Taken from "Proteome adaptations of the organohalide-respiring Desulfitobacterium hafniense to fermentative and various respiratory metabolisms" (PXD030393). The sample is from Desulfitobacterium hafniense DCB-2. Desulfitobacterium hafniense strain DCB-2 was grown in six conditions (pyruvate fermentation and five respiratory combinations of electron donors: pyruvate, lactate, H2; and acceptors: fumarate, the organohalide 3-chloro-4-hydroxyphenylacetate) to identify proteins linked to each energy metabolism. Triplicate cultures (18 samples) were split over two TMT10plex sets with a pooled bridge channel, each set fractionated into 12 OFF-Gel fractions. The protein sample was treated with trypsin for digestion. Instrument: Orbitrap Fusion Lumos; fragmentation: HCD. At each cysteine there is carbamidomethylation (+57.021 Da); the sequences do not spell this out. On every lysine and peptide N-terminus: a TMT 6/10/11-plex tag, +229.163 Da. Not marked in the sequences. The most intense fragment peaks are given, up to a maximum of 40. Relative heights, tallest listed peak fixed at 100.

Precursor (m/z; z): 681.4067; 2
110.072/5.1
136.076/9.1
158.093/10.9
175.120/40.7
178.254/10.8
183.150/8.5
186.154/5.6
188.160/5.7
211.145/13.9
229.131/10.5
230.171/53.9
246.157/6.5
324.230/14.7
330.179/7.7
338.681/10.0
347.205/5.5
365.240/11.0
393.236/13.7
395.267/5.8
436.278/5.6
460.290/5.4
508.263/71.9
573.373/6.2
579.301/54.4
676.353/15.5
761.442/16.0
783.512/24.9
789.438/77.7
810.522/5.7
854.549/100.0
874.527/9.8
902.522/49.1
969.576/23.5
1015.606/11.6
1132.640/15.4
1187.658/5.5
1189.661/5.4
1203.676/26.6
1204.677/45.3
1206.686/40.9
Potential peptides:
#1 YDAPLLLTAR, probability 99%
Mods: only the fixed ones; Intensity explained: 78%; Backbone bonds with an ion: 9 of 9; Protein match: Ig domain protein (Dhaf_4481, B8FWI4); Taxon: Desulfitobacterium hafniense; Precursor neutral mass: 1360.799 Da; Residues the ladder does not order: none
Identified fragments:
mz,ion
175.12,y1
246.16,y2
347.21,y3
460.29,y4
573.37,y5
783.51,y7
854.55,y8
969.58,y9
393.24,b1
508.26,b2
579.30,b3
676.35,b4
789.44,b5
902.52,b6
1015.61,b7
158.09,y1-NH3
229.13,y2-NH3
330.18,y3-NH3
365.24,a1
761.44,a5
874.53,a6
183.15,int. PL-CO
211.15,int. PL
324.23,int. PLL
395.27,int. APLL
136.08,Imm-Y
230.17,intact tag